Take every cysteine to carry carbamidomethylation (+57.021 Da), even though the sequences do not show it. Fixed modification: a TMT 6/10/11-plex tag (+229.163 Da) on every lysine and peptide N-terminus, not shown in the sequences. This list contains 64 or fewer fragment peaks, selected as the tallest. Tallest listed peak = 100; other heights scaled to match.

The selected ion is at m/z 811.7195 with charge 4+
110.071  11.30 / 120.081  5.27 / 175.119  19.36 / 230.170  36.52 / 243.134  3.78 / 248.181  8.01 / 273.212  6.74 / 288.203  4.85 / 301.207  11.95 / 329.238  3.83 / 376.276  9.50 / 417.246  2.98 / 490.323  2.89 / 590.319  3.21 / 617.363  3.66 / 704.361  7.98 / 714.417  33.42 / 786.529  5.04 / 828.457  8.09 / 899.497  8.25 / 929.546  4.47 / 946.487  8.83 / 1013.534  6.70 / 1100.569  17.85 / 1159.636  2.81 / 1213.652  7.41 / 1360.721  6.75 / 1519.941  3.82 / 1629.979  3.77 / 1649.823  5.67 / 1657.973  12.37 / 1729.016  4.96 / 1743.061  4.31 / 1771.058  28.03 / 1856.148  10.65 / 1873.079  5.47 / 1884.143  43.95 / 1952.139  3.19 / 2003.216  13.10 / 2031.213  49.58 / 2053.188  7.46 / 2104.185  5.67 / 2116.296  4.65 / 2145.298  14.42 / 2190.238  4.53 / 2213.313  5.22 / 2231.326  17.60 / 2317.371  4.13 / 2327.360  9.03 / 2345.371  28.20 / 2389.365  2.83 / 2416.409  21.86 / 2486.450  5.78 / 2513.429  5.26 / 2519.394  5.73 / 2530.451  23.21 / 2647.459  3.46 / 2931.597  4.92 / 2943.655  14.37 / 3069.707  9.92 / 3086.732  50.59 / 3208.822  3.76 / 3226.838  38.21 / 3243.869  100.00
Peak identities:
m/z 175.119: y1
m/z 417.246: y3
m/z 617.363: y5
m/z 714.417: y6
m/z 828.457: y7
m/z 899.497: y8
m/z 1013.534: y9
m/z 1100.569: y10
m/z 1213.652: y11
m/z 1360.721: y12
m/z 2943.655: y22
m/z 301.207: b1
m/z 1657.973: b9
m/z 1771.058: b10
m/z 1884.143: b11
m/z 2031.213: b12
m/z 2231.326: b14
m/z 2345.371: b15
m/z 2416.409: b16
m/z 2530.451: b17
m/z 2213.313: b14-H2O
m/z 2327.360: b15-H2O
m/z 2513.429: b17-NH3
m/z 273.212: a1
m/z 1629.979: a9
m/z 1743.061: a10
m/z 1856.148: a11
m/z 2003.216: a12
m/z 2317.371: a15
m/z 3243.869: parent
m/z 243.134: internal EL
m/z 120.081: imm F
m/z 230.170: intact tag
Possible peptides:
1. APTEEGKKELLFLSNANPSLLER: firm, 99%
PTMs: only the fixed ones; Formula: C137[13C]12H246N33[15N]3O43; Calculated monoisotopic mass: 3242.8483 Da; Bond coverage: 13 of 22; Protein match: Small ribosomal subunit protein mS29 (DAP3, P51398); Position in protein: 371-393; Precursor neutral mass: 3242.849 Da; Order taken from the database: P2-E9, S19-L20, L21-E22

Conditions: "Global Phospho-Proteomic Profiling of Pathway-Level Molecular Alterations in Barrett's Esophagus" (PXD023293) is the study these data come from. The sample was sourced from Homo sapiens. Recorded for this sample: material: esophageal biopsy; multiplexed: Barrett's esophagus, paired adjacent normal and non-Barrett's control biopsies. Protease used: trypsin. Acquired on Q Exactive HF-X. Peaks come from MaxQuant's processed lists, in which most multiply charged fragments are given as 1+.